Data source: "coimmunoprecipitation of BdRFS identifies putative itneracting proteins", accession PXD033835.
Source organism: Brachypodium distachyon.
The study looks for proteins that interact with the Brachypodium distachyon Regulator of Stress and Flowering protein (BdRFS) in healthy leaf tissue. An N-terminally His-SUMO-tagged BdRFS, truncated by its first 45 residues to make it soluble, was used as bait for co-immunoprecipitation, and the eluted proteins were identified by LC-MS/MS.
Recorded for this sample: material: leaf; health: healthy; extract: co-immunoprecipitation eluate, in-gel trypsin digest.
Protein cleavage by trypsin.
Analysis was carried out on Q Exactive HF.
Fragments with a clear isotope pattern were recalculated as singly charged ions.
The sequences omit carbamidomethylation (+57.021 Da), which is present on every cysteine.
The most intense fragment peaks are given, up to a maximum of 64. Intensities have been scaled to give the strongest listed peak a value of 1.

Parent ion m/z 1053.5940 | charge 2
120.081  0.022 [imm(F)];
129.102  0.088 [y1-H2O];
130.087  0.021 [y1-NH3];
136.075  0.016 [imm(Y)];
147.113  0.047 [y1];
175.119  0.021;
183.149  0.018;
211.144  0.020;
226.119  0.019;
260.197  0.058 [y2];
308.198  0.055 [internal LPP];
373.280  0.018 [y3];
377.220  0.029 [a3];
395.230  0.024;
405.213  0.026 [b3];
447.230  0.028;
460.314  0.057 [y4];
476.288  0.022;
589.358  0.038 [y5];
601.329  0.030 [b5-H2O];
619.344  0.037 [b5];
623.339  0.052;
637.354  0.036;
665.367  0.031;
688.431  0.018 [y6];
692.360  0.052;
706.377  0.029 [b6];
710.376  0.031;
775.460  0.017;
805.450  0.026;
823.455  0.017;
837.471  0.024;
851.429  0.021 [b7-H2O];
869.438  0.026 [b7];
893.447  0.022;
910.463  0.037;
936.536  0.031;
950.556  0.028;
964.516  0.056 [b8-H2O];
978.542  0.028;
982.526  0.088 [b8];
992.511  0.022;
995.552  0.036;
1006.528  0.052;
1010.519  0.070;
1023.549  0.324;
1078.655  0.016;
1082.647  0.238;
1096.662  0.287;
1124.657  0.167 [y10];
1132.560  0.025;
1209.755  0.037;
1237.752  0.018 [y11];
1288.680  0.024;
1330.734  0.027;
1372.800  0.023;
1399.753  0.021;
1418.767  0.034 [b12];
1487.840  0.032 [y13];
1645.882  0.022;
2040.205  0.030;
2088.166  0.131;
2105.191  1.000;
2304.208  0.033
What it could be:
1. KFETLSYLPPLT[Formyl]VESLLK - likely, 65%